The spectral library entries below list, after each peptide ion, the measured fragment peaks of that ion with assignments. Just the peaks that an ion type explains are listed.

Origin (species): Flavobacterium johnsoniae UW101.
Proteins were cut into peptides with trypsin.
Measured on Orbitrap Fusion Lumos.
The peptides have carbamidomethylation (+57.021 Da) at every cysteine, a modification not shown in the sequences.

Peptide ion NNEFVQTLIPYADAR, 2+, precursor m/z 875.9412
175.119  10.06 y1
212.067  13.26 b2-NH3
229.093  39.23 b2
246.156  68.16 y2
341.110  13.85 b3-NH3
358.136  46.07 b3
373.152  5.80 int(NEF-H2O)
391.163  6.71 int(NEF)
447.187  5.71 int(PYAD)
488.178  7.40 b4-NH3
505.203  10.54 b4
675.313  9.78 y6-NH3
692.337  100.00 y6
805.421  28.37 y7
918.505  21.14 y8
1019.553  34.28 y9
1129.594  7.71 y10-H2O
1130.594  17.49 y10-NH3
1147.610  52.78 y10
1246.681  31.59 y11
1376.729  7.34 y12-NH3
1393.748  22.13 y12
Certainty: 99%

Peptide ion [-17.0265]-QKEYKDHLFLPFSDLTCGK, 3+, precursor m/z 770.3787
197.128  6.73 int(LT-H2O)
215.139  12.96 int(LT)
217.133  15.03 int(PF-CO)
240.134  19.52 b2
245.128  7.80 int(PF)
364.165  14.58 y3
447.190  8.04 int(PFSD)
456.715  6.19 b7++
465.214  14.89 y4
494.275  7.40 int(KDHL)
512.743  26.15 y9++
513.253  22.88 b8++
578.296  12.07 y5
586.792  22.27 b9++
587.293  22.86 b9++ isotope
634.328  7.12 b10-H2O++
643.333  13.95 b10++
693.325  8.65 y6
780.358  31.84 y7
912.420  10.52 b7
927.426  18.68 y8
1006.463  7.69 y9-H2O
1024.479  100.00 y9
1137.554  11.76 y10
1172.573  14.76 b9
1257.667  8.17 a10
1285.657  24.74 b10
Certainty: 99%

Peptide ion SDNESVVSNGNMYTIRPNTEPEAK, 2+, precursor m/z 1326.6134
187.108  10.05 int(SV)
218.150  34.69 y2
227.103  15.28 int(EP)
244.093  25.20 int(NE)
298.140  24.24 int(PEA)
299.099  9.78 b3-H2O
313.115  18.65 int(NES-H2O)
317.110  12.98 b3
329.182  9.44 y3-H2O
331.125  10.38 int(NES)
418.159  9.38 a4
429.125  13.43 b4-NH3
444.246  100.00 y4
446.153  24.82 b4
515.174  29.96 b5-H2O
533.185  19.54 b5
614.242  57.71 b6-H2O
632.255  30.54 b6
668.292  17.52 int(PNTEPE)
674.338  11.07 y6
713.313  11.49 b7-H2O
731.321  23.73 b7
885.433  36.72 y8
1010.992  12.93 y18++
1024.511  10.42 y9-NH3
1041.533  40.11 y9
1104.037  14.62 y20++
1154.617  26.56 y10
1255.660  38.62 y11
1318.099  18.84 prec-NH3++
1418.729  38.62 y12
1549.774  11.69 y13
1663.816  12.01 y14
1720.833  32.50 y15
1721.837  38.23 y15 isotope
1834.880  22.55 y16
1903.883  11.45 y17-H2O
1921.908  51.12 y17
Certainty: 99%

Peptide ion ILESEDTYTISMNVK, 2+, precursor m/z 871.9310
147.112  5.61 y1
189.087  5.21 int(ES-CO)
197.127  4.53 int(TI-H2O)
199.071  4.33 int(ES-H2O)
199.180  100.00 a2
215.139  10.26 int(TI)
217.082  7.31 int(ES)
227.176  52.73 b2
243.134  12.82 int(LE)
330.166  11.47 int(LES)
333.123  6.56 int(SMN)
343.198  9.77 y3-NH3
356.219  9.24 b3
360.225  17.04 y3
432.193  8.14 int(SMNV)
443.250  5.96 b4
491.267  16.83 y4
561.275  7.04 y5-NH3
578.298  67.77 y5
691.382  24.90 y6
792.429  33.08 y7
955.494  24.51 y8
1056.543  29.27 y9
1171.566  23.73 y10
1300.617  15.28 y11
1387.641  32.79 y12
1498.678  15.83 y13-H2O
1516.690  24.99 y13
Certainty: 99%

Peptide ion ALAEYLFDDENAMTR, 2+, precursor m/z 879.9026
157.133  20.94 a2
175.118  12.57 y1
185.128  35.91 b2
201.087  19.87 int(AE)
256.165  19.47 b3
276.166  6.95 y2
293.114  7.91 int(EY)
314.169  7.36 int(LAE)
364.150  17.92 int(AEY)
385.207  11.94 b4
407.207  6.52 y3
477.232  8.26 int(LAEY)
592.284  7.75 y5
721.329  25.83 y6
836.356  43.41 y7
934.346  7.06 y8-NH3
951.381  39.60 y8
1098.449  100.00 y9
1211.534  50.63 y10
1374.596  30.86 y11
1574.671  10.97 y13
Certainty: 99%

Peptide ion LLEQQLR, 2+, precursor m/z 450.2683
101.070  1.71 imm. Q
102.054  1.97 imm. E
158.092  3.56 y1-NH3
175.118  14.73 y1
199.180  58.98 a2
215.139  4.50 int(LE-CO)
227.175  13.57 b2
243.133  3.49 int(LE)
288.202  5.37 y2
368.155  4.65 int(EQQ-H2O)
386.164  2.50 int(EQQ)
399.235  3.75 y3-NH3
416.260  7.77 y3
527.292  5.80 y4-NH3
544.318  29.22 y4
655.351  13.05 y5-H2O
673.360  100.00 y5
786.444  32.67 y6
Certainty: 99%